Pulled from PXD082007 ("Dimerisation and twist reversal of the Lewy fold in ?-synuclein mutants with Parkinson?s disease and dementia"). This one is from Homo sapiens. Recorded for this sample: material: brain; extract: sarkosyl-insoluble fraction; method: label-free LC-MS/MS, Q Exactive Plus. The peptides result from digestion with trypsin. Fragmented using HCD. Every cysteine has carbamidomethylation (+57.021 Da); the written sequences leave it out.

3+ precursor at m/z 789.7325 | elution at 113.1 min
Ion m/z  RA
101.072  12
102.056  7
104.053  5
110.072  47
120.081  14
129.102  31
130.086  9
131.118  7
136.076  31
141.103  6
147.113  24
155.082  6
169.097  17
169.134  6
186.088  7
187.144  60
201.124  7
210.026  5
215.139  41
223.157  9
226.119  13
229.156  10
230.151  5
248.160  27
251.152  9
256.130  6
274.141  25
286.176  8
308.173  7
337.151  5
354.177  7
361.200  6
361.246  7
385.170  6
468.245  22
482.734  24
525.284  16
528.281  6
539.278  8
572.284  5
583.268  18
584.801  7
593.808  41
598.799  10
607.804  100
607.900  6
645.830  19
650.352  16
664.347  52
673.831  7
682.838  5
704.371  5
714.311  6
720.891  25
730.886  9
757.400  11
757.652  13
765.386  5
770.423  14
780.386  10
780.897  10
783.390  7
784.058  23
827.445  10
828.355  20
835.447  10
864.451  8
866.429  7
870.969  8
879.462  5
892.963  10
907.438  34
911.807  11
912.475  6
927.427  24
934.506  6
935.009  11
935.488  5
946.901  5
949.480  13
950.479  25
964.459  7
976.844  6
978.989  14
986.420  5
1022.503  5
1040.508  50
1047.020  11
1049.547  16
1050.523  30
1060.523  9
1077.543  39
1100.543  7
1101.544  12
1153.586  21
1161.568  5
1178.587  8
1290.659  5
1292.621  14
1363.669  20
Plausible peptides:
1. AADRIHQDGIHILVNMN(deam)GYTK, confident, 99%
Mods: deamidation on N17
Formula: C102H163N31O32S
Precursor mass error: -1.9 ppm
Explained intensity: 56%
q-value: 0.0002
Protein: UDP-N-acetylglucosamine--peptide N-acetylglucosaminyltransferase 110 kDa subunit (OGT, O15294)
Residues: 624-644
Protein's organism: Homo sapiens
Precursor neutral mass: 2366.176 Da
Order not shown by the fragments: A1-H6, Q7-D8
Assignments: immonium Q at 101.072, immonium M at 104.053, immonium H at 110.072, y_1-H2O at 129.102, y_1-NH3 at 130.086, immonium Y at 136.076, y_1 at 147.113, int. IH-CO at 223.157, y_2-H2O at 230.151, y_2 at 248.160, int. IH at 251.152, int. GIH at 308.173, y_4 at 468.245, b_9²⁺ at 482.734, b_10²⁺ at 539.278, y_5 at 583.268, b_11-H2O²⁺ at 598.799, b_11²⁺ at 607.804, y_11²⁺ at 645.830, b_6 at 664.347, y_6 at 714.311, b_13²⁺ at 720.891, y_13²⁺ at 730.886, b_14²⁺ at 770.423, precursor-NH3³⁺ at 784.058, b_15²⁺ at 827.445, y_7 at 828.355, b_16²⁺ at 892.963, b_8 at 907.438, y_8 at 927.427, b_17²⁺ at 950.479, b_9 at 964.459, b_18²⁺ at 978.989, y_9-H2O at 1022.503, y_9 at 1040.508, y_18-NH3²⁺ at 1047.020, a_10 at 1049.547, b_19²⁺ at 1060.523, b_10 at 1077.543, y_10 at 1153.586, y_11 at 1290.659